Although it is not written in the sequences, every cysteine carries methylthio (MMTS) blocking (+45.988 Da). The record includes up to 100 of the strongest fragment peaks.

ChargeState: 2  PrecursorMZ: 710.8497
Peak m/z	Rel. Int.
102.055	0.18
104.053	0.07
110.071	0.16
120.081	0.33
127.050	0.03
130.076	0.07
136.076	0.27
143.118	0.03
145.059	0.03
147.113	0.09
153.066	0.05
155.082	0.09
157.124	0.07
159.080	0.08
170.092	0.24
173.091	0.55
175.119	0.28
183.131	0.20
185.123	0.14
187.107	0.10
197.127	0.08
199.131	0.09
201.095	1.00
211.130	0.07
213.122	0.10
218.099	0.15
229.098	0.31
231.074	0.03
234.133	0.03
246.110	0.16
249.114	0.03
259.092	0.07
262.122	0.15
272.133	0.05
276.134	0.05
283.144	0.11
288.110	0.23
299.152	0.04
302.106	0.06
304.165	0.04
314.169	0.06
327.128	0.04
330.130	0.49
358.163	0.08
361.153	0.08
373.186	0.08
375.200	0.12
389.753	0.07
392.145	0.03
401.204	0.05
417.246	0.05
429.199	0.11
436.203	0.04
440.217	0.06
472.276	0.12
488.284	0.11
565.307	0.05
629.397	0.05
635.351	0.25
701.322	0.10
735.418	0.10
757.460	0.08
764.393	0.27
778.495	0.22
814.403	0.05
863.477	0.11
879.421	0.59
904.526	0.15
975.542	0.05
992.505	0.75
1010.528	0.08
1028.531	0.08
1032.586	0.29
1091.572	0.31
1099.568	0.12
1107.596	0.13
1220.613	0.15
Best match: AEEVLN(+0.98)EFLAER
Confidence: near certain, 99%
Modifications: deamidation on N6; Chemical formula: C62H97N15O23; Calculated monoisotopic mass: 1419.6882 Da; Error: -2.3 ppm; Explained intensity: 42%; Bonds covered: 10 of 11; Stretches of unproven order: A1-E2
Ions assigned: 102.055: imm(E); 120.081: imm(F); 173.091: a2; 175.119: y1; 304.165: y2; 314.169: int LAE; 330.130: b3; 358.163: int EEV; 375.200: y3; 392.145: int N(+0.98)EF; 401.204: a4; 429.199: b4; 440.217: y7 2+; 488.284: y4; 635.351: y5; 764.393: y6; 879.421: y7; 992.505: y8; 1091.572: y9; 1220.613: y10

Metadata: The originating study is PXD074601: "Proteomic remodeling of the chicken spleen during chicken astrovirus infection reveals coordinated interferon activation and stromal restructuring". Sample source (organism): Gallus gallus. Conditions of this sample: strain: specific-pathogen-free White Leghorn; material: spleen; time: 4 days post-infection. Proteins were proteolysed with trypsin. The peptides were measured on Q Exactive.